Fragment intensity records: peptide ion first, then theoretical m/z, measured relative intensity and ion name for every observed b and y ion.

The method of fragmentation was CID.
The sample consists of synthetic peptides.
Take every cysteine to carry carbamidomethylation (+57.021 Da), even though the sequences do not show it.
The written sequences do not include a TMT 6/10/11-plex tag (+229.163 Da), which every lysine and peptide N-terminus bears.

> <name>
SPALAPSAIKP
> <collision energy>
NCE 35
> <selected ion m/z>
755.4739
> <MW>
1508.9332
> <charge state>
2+
Mass  rel. int.  assignment
317.202  11.0  b1
456.789  2.0  y7(2+)
473.328  10.0  y2
485.292  7.0  b3
586.413  3.0  y3
597.376  3.0  y10(2+)
598.376  21.0  b4
657.450  2.0  y4
669.413  33.0  b5
697.942  100.0  b10(2+)
744.482  2.0  y5
841.534  39.0  y6
853.498  1.0  b7
912.572  13.0  y7
924.535  4.0  b8
1025.656  3.0  y8
1037.619  7.0  b9
1096.693  1.0  y9
1193.745  16.0  y10

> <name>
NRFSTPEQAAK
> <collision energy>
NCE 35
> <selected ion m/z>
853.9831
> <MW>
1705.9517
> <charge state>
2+
Mass  rel. int.  assignment
344.213  4.0  b1
376.276  51.0  y1
447.313  25.0  y2
500.314  18.0  b2
518.350  23.0  y3
530.795  4.0  y8(2+)
595.312  16.0  b8(2+)
604.330  5.0  y9(2+)
630.830  19.0  b9(2+)
646.409  42.0  y4
647.383  22.0  b3
666.349  11.0  b10(2+)
682.380  16.0  y10(2+)
734.415  24.0  b4
775.451  67.0  y5
835.462  100.0  b5
872.504  72.0  y6
932.515  2.0  b6
973.552  15.0  y7
1060.584  19.0  y8
1061.558  64.0  b7
1189.616  17.0  b8
1207.652  25.0  y9
1260.653  11.0  b9
1331.691  41.0  b10
1363.753  4.0  y10

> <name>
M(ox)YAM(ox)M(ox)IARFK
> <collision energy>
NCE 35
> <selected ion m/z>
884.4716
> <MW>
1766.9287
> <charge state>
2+
Mass  rel. int.  assignment
376.276  74.0  y1
377.206  47.0  b1
432.287  4.0  y5(2+)
505.805  4.0  y6(2+)
523.344  69.0  y2
540.269  27.0  b2
579.322  3.0  y7(2+)
611.306  30.0  b3
614.841  6.0  y8(2+)
623.303  10.0  b8(2+)
679.445  65.0  y3
696.837  48.0  b9(2+)
750.482  80.0  y4
758.341  22.0  b4
863.566  100.0  y5
905.377  3.0  b5
1010.602  24.0  y6
1018.461  17.0  b6
1089.498  25.0  b7
1157.637  20.0  y7
1228.674  24.0  y8
1245.599  22.0  b8
1391.738  36.0  y9
1392.668  43.0  b9

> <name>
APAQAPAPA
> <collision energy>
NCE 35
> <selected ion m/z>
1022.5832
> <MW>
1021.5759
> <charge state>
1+
Mass  rel. int.  assignment
301.207  5.0  b1
355.198  4.0  y4
398.260  2.0  b2
426.235  2.0  y5
469.297  8.0  b3
554.293  1.0  y6
597.356  55.0  b4
668.393  100.0  b5
722.383  43.0  y8
765.446  5.0  b6
836.483  63.0  b7
933.536  3.0  b8

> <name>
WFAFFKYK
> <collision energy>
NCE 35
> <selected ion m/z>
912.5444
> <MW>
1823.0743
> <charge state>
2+
Mass  rel. int.  assignment
376.276  26.0  y1
416.250  41.0  b1
522.336  5.0  y4(2+)
539.339  33.0  y2
563.318  54.0  b2
595.871  10.0  y5(2+)
631.389  9.0  y6(2+)
634.355  67.0  b3
643.379  25.0  b6(2+)
704.923  39.0  y7(2+)
724.910  17.0  b7(2+)
781.423  100.0  b4
896.597  54.0  y3
928.492  15.0  b5
1043.665  58.0  y4
1190.734  59.0  y5
1261.771  60.0  y6
1285.750  30.0  b6
1408.839  63.0  y7
1448.813  20.0  b7

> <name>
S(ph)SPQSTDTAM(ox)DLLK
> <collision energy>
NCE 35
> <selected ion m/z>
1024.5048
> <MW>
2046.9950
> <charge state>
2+
Mass  rel. int.  assignment
376.276  65.0  y1
397.169  17.0  b1
484.201  5.0  b2
489.360  22.0  y2
518.799  1.0  y7(2+)
576.313  3.0  y8(2+)
581.253  11.0  b3
602.444  100.0  y3
670.352  6.0  y10(2+)
709.312  13.0  b4
717.471  19.0  y4
734.382  3.0  y11(2+)
782.908  9.0  y12(2+)
796.344  11.0  b5
826.424  12.0  y13(2+)
864.506  19.0  y5
897.392  16.0  b6
935.543  40.0  y6
1012.419  32.0  b7
1036.591  54.0  y7
1113.466  2.0  b8
1151.618  16.0  y8
1184.503  10.0  b9
1252.666  14.0  y9
1331.539  12.0  b10
1339.698  15.0  y10
1446.566  32.0  b11
1467.756  4.0  y11
1559.650  7.0  b12
1564.809  34.0  y12
1651.841  25.0  y13
1672.734  20.0  b13

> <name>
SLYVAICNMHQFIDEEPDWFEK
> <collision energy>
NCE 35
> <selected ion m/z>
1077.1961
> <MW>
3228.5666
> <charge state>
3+
Mass  rel. int.  assignment
317.202  2.2  b1
376.276  22.0  y1
419.737  1.1  y4(2+)
430.286  6.6  b2
477.250  7.7  y5(2+)
505.318  9.9  y2
525.776  3.3  y6(2+)
590.298  3.3  y7(2+)
593.350  18.7  b3
652.387  15.4  y3
654.819  3.3  y8(2+)
692.418  24.2  b4
709.860  18.7  b10(2+)
712.333  3.3  y9(2+)
763.455  27.5  b5
768.875  11.0  y10(2+)
773.889  92.3  b11(2+)
838.466  53.9  y4
842.409  5.5  y11(2+)
847.423  71.4  b12(2+)
876.539  31.9  b6
903.965  25.3  b13(2+)
906.438  6.6  y12(2+)
953.493  16.5  y5
961.479  87.9  b14(2+)
974.968  12.1  y13(2+)
1026.000  26.4  b15(2+)
1036.570  28.6  b7
1040.488  17.6  y14(2+)
1050.546  100.0  y6
1090.521  24.2  b16(2+)
1097.509  4.4  y15(2+)
1139.048  3.3  b17(2+)
1150.613  18.7  b8
1177.525  17.6  y16(2+)
1179.588  19.8  y7
1196.561  28.6  b18(2+)
1234.067  12.1  y17(2+)
1269.585  9.9  y18(2+)
1281.653  29.7  b9
1289.601  12.1  b19(2+)
1308.631  27.5  y8
1319.119  12.1  y19(2+)
1363.135  5.5  b20(2+)
1400.651  6.6  y20(2+)
1418.712  17.6  b10
1423.658  34.1  y9
1427.656  13.2  b21(2+)
1457.193  2.2  y21(2+)
1536.742  54.9  y10
1546.771  3.3  b11
1683.810  13.2  y11
1693.839  2.2  b12
1806.923  1.1  b13
1811.869  5.5  y12
1921.950  2.2  b14

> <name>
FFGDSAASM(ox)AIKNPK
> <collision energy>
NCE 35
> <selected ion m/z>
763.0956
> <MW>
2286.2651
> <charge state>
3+
Mass  rel. int.  assignment
473.328  100.0  y2
587.371  33.3  y3
696.355  100.0  b4
796.466  100.0  y11(2+)
850.958  66.7  b12(2+)
907.979  33.3  b13(2+)
925.462  33.3  b7
944.629  33.3  y4
956.506  33.3  b14(2+)

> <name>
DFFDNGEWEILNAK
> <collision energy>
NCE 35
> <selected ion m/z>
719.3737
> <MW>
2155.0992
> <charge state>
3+
Mass  rel. int.  assignment
337.724  1.6  y4(2+)
376.276  57.8  y1
394.266  1.6  y5(2+)
447.313  42.2  y2
458.787  3.1  y6(2+)
492.266  3.1  b2
551.827  6.2  y7(2+)
561.356  100.0  y3
616.348  4.7  y8(2+)
639.334  7.8  b3
644.859  4.7  y9(2+)
674.440  57.8  y4
701.880  4.7  y10(2+)
754.361  6.2  b4
787.524  71.9  y5
832.928  1.6  y12(2+)
868.404  6.2  b5
906.462  3.1  y13(2+)
916.567  4.7  y6
925.425  3.1  b6
1054.468  45.3  b7
1240.547  6.2  b8
1369.590  15.6  b9
1482.674  3.1  b10

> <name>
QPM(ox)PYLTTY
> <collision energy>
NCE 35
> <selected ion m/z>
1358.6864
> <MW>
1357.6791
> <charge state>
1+
Mass  rel. int.  assignment
455.282  3.0  b2
602.317  16.0  b3
757.377  29.0  y6
862.433  13.0  b5
904.412  1.0  y7
975.517  32.0  b6
1001.465  100.0  y8
1076.565  31.0  b7
1177.612  35.0  b8

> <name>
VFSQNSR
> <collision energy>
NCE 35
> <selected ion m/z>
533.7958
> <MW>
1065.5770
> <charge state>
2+
Mass  rel. int.  assignment
175.119  10.5  y1
329.239  21.1  b1
376.194  100.0  y3
476.307  26.3  b2
504.252  52.6  y4
563.339  10.5  b3
591.284  26.3  y5
691.398  21.1  b4
738.353  52.6  y6
805.441  21.1  b5
892.473  15.8  b6